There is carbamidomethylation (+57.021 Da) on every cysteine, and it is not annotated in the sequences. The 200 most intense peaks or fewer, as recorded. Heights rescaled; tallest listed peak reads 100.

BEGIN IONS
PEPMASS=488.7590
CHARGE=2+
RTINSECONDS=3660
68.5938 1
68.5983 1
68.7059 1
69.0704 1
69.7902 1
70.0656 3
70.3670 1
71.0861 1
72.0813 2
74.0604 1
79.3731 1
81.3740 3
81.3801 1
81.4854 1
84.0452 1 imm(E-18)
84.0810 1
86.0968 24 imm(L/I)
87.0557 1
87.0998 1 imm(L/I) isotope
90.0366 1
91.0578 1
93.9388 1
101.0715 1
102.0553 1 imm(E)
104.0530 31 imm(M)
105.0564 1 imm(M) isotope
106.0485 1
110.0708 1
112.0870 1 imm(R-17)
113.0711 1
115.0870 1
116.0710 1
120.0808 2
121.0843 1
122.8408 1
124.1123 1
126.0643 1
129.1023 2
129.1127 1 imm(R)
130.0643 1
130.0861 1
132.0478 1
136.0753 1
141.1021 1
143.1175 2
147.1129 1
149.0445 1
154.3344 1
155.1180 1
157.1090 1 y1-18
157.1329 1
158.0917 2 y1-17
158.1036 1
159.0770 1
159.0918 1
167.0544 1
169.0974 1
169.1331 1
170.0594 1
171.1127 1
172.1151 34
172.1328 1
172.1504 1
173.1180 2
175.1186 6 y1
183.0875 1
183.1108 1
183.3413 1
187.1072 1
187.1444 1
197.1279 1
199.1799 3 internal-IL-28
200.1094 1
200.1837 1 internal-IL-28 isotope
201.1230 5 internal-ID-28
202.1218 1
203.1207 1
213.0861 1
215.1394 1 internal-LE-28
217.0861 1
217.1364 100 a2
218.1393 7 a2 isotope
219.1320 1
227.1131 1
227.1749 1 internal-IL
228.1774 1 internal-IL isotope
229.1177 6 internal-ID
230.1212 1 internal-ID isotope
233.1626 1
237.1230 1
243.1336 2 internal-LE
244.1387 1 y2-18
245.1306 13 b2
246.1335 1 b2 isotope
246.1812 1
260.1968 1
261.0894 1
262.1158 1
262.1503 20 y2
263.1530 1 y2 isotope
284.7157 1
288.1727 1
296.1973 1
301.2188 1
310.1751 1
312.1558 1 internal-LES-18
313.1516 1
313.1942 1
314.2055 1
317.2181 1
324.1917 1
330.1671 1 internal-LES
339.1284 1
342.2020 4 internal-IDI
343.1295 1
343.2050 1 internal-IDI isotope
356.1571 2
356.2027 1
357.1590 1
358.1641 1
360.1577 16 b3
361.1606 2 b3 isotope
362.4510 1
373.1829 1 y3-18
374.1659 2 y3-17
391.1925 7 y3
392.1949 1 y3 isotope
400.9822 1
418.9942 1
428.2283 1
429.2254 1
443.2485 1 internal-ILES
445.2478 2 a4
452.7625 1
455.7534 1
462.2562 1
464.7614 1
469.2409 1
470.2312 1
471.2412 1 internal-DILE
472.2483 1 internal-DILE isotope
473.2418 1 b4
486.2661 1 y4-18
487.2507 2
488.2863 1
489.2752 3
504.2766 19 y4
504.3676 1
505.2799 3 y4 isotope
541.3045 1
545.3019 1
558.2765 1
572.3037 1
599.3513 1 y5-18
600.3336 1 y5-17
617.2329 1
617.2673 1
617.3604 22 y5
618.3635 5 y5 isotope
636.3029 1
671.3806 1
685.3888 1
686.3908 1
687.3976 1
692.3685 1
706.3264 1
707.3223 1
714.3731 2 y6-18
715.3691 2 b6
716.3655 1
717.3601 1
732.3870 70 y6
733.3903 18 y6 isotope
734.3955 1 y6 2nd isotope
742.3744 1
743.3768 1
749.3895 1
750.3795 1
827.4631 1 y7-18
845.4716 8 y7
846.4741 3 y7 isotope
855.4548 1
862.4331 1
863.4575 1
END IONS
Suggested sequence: MIDILESR, 0.99
Molecular formula: C41H73N11O14S
Theoretical neutral mass: 975.5059 Da
Mass error: -2.5 ppm
Intensity explained: 80%
Bond coverage: 7 of 7
Source protein: Na/Pi-cotransporter II-like protein (PBR_2447, D8DVG9)
Position in protein: 12-19
Precursor neutral mass: 975.503 Da
Residues the ladder does not order: none

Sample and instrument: Species sampled: Segatella baroniae B14. The digesting enzyme was trypsin. Fragmentation: HCD; instrument: Q Exactive HF.